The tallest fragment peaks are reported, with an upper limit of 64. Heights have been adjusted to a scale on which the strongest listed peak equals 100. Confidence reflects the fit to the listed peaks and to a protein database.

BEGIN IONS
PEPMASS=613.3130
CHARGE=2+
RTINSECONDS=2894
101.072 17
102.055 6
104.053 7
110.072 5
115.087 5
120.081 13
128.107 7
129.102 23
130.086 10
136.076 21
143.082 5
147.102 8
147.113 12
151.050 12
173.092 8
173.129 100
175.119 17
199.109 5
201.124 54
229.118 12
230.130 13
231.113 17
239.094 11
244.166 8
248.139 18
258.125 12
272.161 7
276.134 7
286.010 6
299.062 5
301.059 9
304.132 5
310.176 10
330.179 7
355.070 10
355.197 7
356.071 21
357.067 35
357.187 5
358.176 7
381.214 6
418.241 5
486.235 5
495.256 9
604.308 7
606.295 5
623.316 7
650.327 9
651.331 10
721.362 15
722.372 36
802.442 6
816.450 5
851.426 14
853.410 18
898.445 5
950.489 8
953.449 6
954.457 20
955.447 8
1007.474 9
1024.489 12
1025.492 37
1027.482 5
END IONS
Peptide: QFVEVQNAYK
Est. probability: 99%
Other possibilities: -
Molecular formula: C56H84N14O17
Theoretical neutral mass: 1224.6139 Da
Precursor error: -2.0 ppm
Explained intensity: 26%
Backbone bonds with an ion: 7 of 9
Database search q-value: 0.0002
Source protein: Dynein regulatory complex protein 1 (DRC1, P0DL09)
Protein's organism: Chlamydomonas reinhardtii
Assignments:
129.102	y1-H2O
136.076	immonium Y
248.139	a2
101.072	a1
851.426	y7
120.081	immonium F
147.113	y1
258.125	b2-H2O
130.086	y1-NH3
310.176	y2
495.256	y4
950.489	y8
358.176	b3-NH3
604.308	precursor-H2O++
276.134	b2
623.316	y5
381.214	y3
102.055	immonium E
486.235	b4-H2O
898.445	b8-H2O
Probable second peptide in the scan: TVATMATMATAR (2+), giving y1 175.119, b2 201.124, b3 272.161, y4 418.241, y6 650.327, y7 721.362, y9 953.449, y10 1024.489

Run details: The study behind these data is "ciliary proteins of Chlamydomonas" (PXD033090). Material from Chlamydomonas reinhardtii was analysed. Protein digestion was performed with trypsin. These are HCD spectra acquired on Q Exactive HF.